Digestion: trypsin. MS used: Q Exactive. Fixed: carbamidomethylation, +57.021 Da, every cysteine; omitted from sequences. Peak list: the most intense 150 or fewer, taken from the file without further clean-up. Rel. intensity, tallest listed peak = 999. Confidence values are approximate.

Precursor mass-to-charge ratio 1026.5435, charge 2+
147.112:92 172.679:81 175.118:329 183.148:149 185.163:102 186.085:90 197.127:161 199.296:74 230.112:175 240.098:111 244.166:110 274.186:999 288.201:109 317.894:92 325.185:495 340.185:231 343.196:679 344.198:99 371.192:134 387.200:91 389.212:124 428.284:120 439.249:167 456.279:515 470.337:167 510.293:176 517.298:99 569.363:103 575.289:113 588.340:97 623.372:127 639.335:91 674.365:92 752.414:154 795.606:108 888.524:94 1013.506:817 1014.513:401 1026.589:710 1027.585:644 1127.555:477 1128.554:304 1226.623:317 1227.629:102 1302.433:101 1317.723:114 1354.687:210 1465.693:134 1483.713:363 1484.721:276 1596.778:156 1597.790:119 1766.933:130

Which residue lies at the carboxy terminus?
That is arginine (R).

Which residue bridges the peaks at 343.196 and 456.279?
gap=113.083; residue=leucine or isoleucine (L/I); residue mass=113.084

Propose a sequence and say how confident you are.
ITQLIEQVNPGGQVWN[+0.9840]VR, near certain

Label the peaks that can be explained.
175.118: y1
186.085: internal-GQ
197.127: b2-H2O
230.112: internal-TQ
274.186: y2
325.185: b3-H2O
343.196: b3
344.198: b3 isotope
371.192: internal-IEQ
389.212: y3
428.284: a4
439.249: b4-NH3
456.279: b4
569.363: b5
575.289: y4
674.365: y5
1013.506: y9
1014.513: y9 isotope
1127.555: y10
1128.554: y10 isotope
1226.623: y11
1227.629: y11 isotope
1354.687: y12
1483.713: y13
1484.721: y13 isotope

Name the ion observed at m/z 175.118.
m/z 175.118 represents y1, namely the last residue (R), charge 1+.

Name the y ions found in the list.
y1, y2, y3, y4, y5, y9, y10, y11, y12 and y13.

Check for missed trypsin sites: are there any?
No.

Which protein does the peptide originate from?
Putative Nitrite oxidoreductase, beta subunit (NITMOv2_4027, A0A0K2GHK9), residues 79 to 96 (not unique: other genes encoding it, 4).